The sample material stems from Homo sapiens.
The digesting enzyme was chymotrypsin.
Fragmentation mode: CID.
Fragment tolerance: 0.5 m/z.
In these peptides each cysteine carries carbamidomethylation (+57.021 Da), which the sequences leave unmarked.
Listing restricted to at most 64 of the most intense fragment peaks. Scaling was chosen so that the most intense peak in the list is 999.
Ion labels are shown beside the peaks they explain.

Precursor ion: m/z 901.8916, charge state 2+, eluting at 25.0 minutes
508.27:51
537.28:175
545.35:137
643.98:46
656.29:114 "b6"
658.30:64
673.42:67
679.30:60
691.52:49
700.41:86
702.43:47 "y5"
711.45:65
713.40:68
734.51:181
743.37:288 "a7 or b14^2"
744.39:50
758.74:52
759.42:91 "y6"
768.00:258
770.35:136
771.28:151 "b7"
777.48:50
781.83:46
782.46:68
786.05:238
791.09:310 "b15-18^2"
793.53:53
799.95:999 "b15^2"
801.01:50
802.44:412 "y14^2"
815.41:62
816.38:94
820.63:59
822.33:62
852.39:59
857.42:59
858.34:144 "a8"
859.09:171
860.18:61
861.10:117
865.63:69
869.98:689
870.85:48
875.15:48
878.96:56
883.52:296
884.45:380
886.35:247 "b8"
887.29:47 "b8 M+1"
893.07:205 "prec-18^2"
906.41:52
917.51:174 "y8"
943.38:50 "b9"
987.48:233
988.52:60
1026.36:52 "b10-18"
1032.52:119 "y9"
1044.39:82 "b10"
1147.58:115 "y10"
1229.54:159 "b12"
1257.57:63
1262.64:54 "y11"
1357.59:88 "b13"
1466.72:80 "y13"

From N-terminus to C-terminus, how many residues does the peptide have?
16 residues.

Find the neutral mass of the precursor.
First m/z − 1.00728, then × 2: 1801.769 Da.

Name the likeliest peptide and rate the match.
AQHGM(+15.99)DDDGTGQKQIW
Confidence: 0.99

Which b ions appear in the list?
b6, b7, b8, b9, b10, b12, b13 and b15.